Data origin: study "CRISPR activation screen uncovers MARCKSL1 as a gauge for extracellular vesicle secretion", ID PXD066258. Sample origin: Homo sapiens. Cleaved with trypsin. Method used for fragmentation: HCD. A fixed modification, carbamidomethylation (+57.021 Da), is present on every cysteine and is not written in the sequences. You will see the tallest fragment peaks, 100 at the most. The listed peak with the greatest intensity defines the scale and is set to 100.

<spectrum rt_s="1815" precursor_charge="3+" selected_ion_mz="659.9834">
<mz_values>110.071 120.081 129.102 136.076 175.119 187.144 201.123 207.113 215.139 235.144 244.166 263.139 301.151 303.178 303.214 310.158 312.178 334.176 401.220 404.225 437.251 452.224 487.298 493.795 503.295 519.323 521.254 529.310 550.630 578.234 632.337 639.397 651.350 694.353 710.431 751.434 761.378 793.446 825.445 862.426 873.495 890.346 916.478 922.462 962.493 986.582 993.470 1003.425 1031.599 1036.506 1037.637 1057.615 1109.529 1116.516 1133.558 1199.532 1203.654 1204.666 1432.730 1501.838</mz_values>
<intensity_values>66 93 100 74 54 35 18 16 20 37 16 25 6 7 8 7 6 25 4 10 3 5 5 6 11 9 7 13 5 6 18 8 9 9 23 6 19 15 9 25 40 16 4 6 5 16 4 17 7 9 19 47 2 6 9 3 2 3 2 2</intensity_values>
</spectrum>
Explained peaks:
175.119: y1
303.178: y2
404.225: y3
503.295: y4
632.337: y5
761.378: y6
862.426: y7
334.176: b3
890.346: b8
1003.425: b9
1116.516: b10
207.113: a2
110.071: immonium H
120.081: immonium F
Call: SFVSHCGDLLTEEVTQR
Est. probability: 99%
Lower-ranked matches: -
Mods: only the fixed ones
Formula: C83H132N24O30S
Theoretical neutral mass: 1976.9262 Da
Precursor mass error: +1.1 ppm
Share of listed intensity explained: 36%
Cleavages seen: 10 of 16
Protein: HEAT repeat-containing protein 5A (HEATR5A, Q86XA9)
Organism: Homo sapiens
Observed mass: 1976.928 Da
Stretches of unproven order: S1-V3, S4-D8